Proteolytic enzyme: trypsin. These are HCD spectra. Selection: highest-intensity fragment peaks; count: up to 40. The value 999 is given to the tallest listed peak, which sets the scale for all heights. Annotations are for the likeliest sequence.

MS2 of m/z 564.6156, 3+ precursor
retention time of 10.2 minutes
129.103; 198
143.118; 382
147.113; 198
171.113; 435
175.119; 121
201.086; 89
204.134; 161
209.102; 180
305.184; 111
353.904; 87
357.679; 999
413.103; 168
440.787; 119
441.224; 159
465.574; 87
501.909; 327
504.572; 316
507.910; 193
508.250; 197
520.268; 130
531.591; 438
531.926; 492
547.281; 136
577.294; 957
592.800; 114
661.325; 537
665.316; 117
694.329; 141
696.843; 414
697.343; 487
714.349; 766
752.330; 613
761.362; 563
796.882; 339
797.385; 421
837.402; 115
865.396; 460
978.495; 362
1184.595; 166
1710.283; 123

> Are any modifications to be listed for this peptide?
Yes, the peptide bears deamidation on N7.

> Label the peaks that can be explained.
147.113 (y1+); 204.134 (y2+); 305.184 (y3+); 520.268 (y6+); 577.294 (y7+); 714.349 (y8+); 357.679 (y8++); 1184.595 (y12+); 592.800 (y12++); 661.325 (y13++); 696.843 (y14++); 761.362 (y15++); 507.910 (y15+++); 796.882 (y16++); 531.591 (y16+++); 171.113 (b2+); 508.250 (b5+); 752.330 (b7+); 865.396 (b8+); 978.495 (b9+); 694.329 (b14++); 129.103 (y1-H2O+); 143.118 (a2+); 201.086 (int(AE)); 209.102 (int(AH)); 531.926 (y16+++ M+1); 697.343 (y14++ M+1); 797.385 (y16++ M+1)

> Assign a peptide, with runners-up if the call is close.
VAEAHEN[+0.9840]IIHGSGATGK - 0.99